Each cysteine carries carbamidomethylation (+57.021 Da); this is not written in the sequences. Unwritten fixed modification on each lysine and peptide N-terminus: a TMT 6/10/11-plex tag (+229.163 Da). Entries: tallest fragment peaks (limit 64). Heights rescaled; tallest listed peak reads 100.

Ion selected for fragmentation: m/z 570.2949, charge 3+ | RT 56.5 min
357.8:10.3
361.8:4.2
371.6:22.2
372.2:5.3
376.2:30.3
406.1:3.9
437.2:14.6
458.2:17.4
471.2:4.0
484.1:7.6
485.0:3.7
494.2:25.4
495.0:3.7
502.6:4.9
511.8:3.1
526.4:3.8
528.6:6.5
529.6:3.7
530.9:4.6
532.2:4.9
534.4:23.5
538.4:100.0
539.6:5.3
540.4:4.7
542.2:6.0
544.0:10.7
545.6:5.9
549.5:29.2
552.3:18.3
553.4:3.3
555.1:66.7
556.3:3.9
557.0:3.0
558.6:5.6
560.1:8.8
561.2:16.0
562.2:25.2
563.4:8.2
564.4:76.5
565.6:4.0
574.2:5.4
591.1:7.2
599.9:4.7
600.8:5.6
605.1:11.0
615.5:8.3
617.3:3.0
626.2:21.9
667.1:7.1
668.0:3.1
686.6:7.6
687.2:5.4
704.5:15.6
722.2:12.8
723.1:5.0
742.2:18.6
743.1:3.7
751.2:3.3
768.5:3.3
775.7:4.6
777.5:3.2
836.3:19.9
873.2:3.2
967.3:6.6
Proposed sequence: VEFHMNCWK
How sure: 99%
Competing matches: none close
PTMs: only the fixed ones
Chemical formula: C72[13C]8H119N17[15N]2O18S2
Precursor error: -0.1 ppm
Bond coverage: 7 of 8
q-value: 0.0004
Protein match: E3 ubiquitin-protein ligase TTC3 (Ttc3, O88196)
Position in protein: 685-693
Residues whose order the peaks leave open: V1-E2
Matched peaks: 371.6 b4++; 376.2 y1; 437.2 b5++; 458.2 b2; 484.1 y5++; 494.2 b6++; 562.2 y2; 564.4 parent-H2O+++; 574.2 b7++; 605.1 b3; 626.2 y7++; 722.2 y3; 723.1 y3 iso1; 742.2 b4; 743.1 b4 iso1; 836.3 y4; 873.2 b5; 967.3 y5

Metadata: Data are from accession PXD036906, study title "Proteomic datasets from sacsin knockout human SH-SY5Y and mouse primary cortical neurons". The sample derives from Mus musculus. Digested with trypsin. Fragmentation was carried out by CID. Low-resolution MS/MS; allow 0.5 m/z on fragment masses.